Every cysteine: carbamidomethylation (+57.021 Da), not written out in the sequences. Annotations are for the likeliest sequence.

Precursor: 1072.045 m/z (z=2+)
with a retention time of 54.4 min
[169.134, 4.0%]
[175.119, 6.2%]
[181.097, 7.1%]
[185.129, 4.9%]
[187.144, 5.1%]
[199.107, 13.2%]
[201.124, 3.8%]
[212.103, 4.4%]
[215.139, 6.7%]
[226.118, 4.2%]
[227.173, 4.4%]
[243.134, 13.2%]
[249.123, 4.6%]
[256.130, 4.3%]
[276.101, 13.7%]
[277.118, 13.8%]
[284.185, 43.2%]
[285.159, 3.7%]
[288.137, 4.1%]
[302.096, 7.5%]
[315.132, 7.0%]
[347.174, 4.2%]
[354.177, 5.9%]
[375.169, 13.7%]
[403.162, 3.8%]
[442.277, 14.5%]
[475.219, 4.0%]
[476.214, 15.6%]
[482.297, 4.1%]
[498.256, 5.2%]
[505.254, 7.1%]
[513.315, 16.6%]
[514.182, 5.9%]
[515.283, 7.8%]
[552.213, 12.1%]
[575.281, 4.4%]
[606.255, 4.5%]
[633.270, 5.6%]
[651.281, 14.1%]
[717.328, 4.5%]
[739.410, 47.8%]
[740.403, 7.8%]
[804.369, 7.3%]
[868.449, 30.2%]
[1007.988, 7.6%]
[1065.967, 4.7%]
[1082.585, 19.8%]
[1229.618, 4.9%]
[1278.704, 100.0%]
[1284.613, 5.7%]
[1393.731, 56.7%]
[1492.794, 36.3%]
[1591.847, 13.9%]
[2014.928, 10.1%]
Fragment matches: {"y1": 175.119, "y4": 442.277, "y5": 513.315, "y7": 739.410, "y8": 868.449, "y10": 1082.585, "y12": 1278.704, "y13": 1393.731, "y14": 1492.794, "b2": 277.118, "b5": 552.213, "b6": 651.281, "b4-H2O": 403.162, "b6-H2O": 633.270, "a2": 249.123, "int(TI-CO)": 187.144, "int(VT)": 201.124, "int(TI)": 215.139, "int(IE)": 243.134, "int(SGM)": 276.101, "int(GMV)": 288.137, "int(SGMV)": 375.169}
Best candidate: FESGMVVDPVTIEPEAPLGR
Certainty: 99%
Modified residues: none; Molecular formula: C95H151N23O31S; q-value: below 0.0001; Protein: Inosine-5'-monophosphate dehydrogenase (guaB, Q1D5W4); Position in protein: 90-109; Measured neutral mass: 2142.075 Da

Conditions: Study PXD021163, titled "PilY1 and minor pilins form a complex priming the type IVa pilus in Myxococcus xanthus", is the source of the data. The sample was taken from Myxococcus xanthus DK 1622. The sample: strain: DK1622 derivative. Digestion: trypsin. Instrument | Q Exactive.